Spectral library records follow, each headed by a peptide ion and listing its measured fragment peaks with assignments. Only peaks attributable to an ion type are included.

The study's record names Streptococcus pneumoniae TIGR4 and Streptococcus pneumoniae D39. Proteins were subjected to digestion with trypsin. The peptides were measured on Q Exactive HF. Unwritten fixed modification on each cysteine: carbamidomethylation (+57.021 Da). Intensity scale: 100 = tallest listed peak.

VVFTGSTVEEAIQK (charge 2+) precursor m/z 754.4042
120.08  67 (F immonium); 129.10  7 (y1-18); 147.11  7 (y1); 171.15  100 (a2); 199.14  74 (b2); 219.15  5 (internal-VF-28); 221.13  29 (internal-FT-28); 229.12  4 (internal-VE);
231.11  11 (internal-FT-18); 242.15  6 (internal-IQ); 247.14  5 (internal-VF); 249.12  21 (internal-FT); 257.16  16 (y2-18); 258.14  17 (y2-17); 275.17  16 (y2); 346.21  10 (b3);
358.16  5 (internal-VEE); 388.26  15 (y3); 429.20  5 (internal-VEEA); 459.29  24 (y4); 588.33  16 (y5); 646.32  6 (y12-18^2+); 717.37  27 (y6); 917.49  14 (y8);
1004.53  14 (y9); 1061.55  31 (y10); 1162.58  21 (y11); 1309.65  12 (y12)
How sure: 0.99

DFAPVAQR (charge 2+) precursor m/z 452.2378
70.07  12 (P immonium); 120.08  12 (F immonium); 197.13  6 (internal-PV); 200.10  3 (internal-AQ); 235.11  100 (a2); 263.10  35 (b2); 268.17  2 (internal-APV); 285.67  25 (y5^2+);
303.17  2 (y2); 334.14  3 (b3); 357.19  3 (y3-17); 374.22  20 (y3); 473.28  14 (y4); 553.32  2 (y5-17); 570.34  35 (y5); 641.38  10 (y6)
How sure: 0.99